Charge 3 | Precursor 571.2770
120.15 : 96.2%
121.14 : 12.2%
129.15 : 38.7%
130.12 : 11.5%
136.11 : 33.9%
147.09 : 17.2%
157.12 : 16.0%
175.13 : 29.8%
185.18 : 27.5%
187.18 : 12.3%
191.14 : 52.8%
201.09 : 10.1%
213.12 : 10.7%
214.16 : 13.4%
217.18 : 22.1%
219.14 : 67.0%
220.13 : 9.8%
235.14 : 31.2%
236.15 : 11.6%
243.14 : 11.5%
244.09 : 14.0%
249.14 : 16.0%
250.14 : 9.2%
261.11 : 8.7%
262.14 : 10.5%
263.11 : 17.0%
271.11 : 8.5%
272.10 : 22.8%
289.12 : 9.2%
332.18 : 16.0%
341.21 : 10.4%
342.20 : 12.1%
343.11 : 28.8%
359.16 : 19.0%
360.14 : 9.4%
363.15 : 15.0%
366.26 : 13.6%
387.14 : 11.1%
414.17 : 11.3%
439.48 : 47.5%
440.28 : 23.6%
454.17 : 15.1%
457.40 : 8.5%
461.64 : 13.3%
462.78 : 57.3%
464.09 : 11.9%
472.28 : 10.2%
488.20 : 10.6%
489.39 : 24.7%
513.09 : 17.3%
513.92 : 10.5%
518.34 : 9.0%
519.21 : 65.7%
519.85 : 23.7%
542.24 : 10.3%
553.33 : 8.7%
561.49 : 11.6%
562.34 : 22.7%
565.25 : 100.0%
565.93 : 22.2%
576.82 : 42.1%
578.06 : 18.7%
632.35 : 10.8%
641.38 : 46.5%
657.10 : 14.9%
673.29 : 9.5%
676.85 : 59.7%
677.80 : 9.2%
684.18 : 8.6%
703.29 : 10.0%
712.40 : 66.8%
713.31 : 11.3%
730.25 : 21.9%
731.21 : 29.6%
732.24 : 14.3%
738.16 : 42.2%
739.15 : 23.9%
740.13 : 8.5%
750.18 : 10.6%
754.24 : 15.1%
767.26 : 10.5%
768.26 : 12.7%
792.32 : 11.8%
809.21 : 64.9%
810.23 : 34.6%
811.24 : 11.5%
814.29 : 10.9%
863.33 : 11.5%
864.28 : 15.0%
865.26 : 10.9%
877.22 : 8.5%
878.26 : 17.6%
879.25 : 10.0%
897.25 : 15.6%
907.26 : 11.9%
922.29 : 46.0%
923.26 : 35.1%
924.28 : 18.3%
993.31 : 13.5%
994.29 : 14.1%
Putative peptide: QC[Carbamidomethyl]AAEDIPAVNRPDR (near certain)
Mass error: -0.9 ppm
Cleavages seen: 8 of 14
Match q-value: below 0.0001
Protein: Hyrax (hyx, Q9VHI1)
Taxon: Drosophila melanogaster
Neutral mass: 1710.809 Da
Order not shown by the fragments: D6-I7, P8-R12, P13-D14
Peak annotations: 175.13 is y1, 387.14 is y3, 462.78 is y8++, 576.82 is y10++, 641.38 is y11++, 676.85 is y12++, 792.32 is y14++, 289.12 is b2, 157.12 is y1-H2O, 343.11 is b3-NH3, 542.24 is b5-H2O, 261.11 is a2, 332.18 is a3, 414.17 is y7++ or b4-NH3, 519.21 is y9++ or b10-H2O++, 565.25 is prec-H2O+++

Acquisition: The study covers Drosophila melanogaster and Homo sapiens. The sample: strain: S2. Protein digestion was performed with trypsin. The mass spectrometer was Orbitrap Fusion. MS2 resolution: low (0.5 m/z tolerance).